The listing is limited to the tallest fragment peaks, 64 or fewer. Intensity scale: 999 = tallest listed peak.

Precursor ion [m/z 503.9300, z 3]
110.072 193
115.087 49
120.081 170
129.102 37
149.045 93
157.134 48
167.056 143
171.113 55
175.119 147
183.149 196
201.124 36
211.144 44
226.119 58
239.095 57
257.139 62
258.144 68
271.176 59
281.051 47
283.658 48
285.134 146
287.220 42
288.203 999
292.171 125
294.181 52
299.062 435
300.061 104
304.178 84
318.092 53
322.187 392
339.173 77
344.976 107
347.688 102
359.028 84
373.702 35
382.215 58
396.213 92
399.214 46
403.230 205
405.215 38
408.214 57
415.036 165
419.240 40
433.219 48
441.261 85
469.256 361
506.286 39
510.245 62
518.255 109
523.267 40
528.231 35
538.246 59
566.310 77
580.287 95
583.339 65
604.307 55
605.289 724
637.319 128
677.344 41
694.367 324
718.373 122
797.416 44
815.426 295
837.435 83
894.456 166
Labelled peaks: 110.072 imm(H), 120.081 imm(F), 157.134 a2, 175.119 y1, 183.149 internal-PL-CO, 201.124 internal-LS, 211.144 internal-PL, 226.119 internal-PQ, 257.139 internal-HF-CO, 271.176 y2-NH3, 283.658 b5++, 285.134 internal-HF, 288.203 y2, 304.178 b3-H2O, 318.092 internal-SDD, 322.187 b3, 339.173 b6-NH3++, 347.688 b6++, 396.213 b7++, 399.214 y7-H2O++, 403.230 y3, 408.214 y7++, 441.261 a4, 469.256 b4, 510.245 internal-HFPQ, 518.255 y4, 528.231 internal-PLSDD, 566.310 b5, 605.289 y5, 677.344 b6-NH3, 694.367 b6, 718.373 y6, 797.416 y7-H2O, 815.426 y7
Assignment: AIHFPQPLSDDIR at M+1 (0.90)
Modified residues: none; Source protein: Glucokinase regulatory protein (GCKR, Q14397)

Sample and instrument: Material from Homo sapiens was analysed. The sample was digested using trypsin. Precursor fragmentation: HCD.